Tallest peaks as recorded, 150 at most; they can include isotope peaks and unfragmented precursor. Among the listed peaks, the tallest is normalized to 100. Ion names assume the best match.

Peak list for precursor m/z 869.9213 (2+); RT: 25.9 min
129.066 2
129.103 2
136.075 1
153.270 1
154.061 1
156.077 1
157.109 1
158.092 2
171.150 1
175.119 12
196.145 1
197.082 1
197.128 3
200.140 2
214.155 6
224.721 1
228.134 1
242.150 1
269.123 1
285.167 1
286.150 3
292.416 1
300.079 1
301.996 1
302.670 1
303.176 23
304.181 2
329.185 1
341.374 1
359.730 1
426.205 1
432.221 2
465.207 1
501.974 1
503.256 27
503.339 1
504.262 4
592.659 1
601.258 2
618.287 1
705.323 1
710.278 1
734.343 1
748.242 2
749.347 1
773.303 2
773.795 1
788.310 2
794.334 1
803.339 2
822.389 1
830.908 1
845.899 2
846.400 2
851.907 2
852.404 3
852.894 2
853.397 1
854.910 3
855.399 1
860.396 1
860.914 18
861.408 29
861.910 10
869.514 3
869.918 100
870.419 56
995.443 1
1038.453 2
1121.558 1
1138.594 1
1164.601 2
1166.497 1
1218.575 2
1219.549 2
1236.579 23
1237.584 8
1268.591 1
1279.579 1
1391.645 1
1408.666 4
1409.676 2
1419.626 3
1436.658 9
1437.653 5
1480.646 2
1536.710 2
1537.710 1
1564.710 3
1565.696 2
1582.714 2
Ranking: unknown

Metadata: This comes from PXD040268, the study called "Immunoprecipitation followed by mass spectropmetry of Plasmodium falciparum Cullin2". Material from Plasmodium falciparum 3D7 was analysed. Recorded for this sample: material: asexual blood-stage parasites (saponin-isolated); extract: anti-HA immunoprecipitate. Protease for the digest: trypsin. Instrument: Q Exactive HF (fragmentation by HCD).